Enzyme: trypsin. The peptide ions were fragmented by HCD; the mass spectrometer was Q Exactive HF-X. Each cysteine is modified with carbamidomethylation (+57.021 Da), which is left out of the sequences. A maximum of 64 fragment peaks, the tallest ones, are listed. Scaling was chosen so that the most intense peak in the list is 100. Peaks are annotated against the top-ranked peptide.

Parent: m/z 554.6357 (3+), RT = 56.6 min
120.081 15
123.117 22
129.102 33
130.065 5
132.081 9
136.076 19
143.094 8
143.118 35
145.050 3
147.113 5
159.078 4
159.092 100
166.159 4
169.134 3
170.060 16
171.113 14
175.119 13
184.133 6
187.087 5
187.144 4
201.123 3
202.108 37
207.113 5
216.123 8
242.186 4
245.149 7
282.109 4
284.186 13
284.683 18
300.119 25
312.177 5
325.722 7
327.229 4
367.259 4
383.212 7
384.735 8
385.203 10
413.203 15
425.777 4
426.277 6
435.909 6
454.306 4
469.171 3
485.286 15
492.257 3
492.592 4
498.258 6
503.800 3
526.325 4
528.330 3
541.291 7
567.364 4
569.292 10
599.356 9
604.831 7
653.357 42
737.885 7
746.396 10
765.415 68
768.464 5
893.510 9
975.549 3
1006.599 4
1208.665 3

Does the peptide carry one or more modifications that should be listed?
The answer is no.

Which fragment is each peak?
175.119 (y1 +R) | 312.177 (y2 +H) | 498.258 (y3 +W) | 569.292 (y4 +A) | 765.415 (y6 +PV) | 383.212 (y6 2+) | 893.510 (y7 +K) | 1006.599 (y8 +L) | 503.800 (y8 2+) | 1208.665 (y10 +SD) | 604.831 (y10 2+) | 653.357 (y11 2+ +P) | 435.909 (y11 3+) | 746.396 (y12 2+ +W) | 171.113 (b2 +AV) | 737.885 (y12-NH3 2+) | 143.118 (a2) | 242.186 (int LK) | 282.109 (int PSD-H2O) | 300.119 (int PSD) | 413.203 (int PSDL) | 159.092 (immonium W)

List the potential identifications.
1) AVWPSDLKPVAWHR (almost certain, 99%)